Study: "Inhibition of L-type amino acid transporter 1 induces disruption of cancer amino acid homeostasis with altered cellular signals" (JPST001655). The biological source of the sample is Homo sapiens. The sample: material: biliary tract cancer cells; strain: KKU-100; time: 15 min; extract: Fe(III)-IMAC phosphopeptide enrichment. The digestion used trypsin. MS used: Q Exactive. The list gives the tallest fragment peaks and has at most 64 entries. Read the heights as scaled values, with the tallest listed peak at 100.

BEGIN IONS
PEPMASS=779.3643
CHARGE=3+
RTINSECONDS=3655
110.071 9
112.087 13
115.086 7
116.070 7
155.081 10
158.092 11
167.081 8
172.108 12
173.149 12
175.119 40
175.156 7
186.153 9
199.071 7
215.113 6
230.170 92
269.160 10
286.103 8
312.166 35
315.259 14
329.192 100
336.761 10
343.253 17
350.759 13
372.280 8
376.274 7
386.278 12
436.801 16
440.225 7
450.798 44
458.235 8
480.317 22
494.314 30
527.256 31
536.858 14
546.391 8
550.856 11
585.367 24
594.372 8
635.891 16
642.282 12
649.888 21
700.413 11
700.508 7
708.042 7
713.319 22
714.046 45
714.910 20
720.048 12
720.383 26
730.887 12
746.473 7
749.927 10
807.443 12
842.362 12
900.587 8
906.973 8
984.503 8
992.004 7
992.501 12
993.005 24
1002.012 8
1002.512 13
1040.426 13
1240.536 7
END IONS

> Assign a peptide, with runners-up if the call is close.
1. (tmt)-LK(tmt)AESIS(ph)EEADS(ph)EPGR | 99%

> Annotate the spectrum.
mz,ion
175.119,y1
329.192,y3
458.235,y4
343.253,b1
700.508,b2
350.759,b2(2+)
386.278,b3(2+)
900.587,b4
450.798,b4(2+)
494.314,b5(2+)
550.856,b6(2+)
158.092,y1-17
215.113,y2-17
312.166,y3-17
440.225,y4-18
527.256,y5-98
642.282,y6-98
713.319,y7-98
842.362,y8-98
585.367,b7-98(2+)
649.888,b8-98(2+)
749.927,b10-98(2+)
807.443,b11-98(2+)
315.259,a1
155.081,int PG
112.087,immonium R-17
230.170,cleaved tag

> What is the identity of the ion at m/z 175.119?
The annotation at m/z 175.119 is y1, which stands for the last residue (R), charge 1+.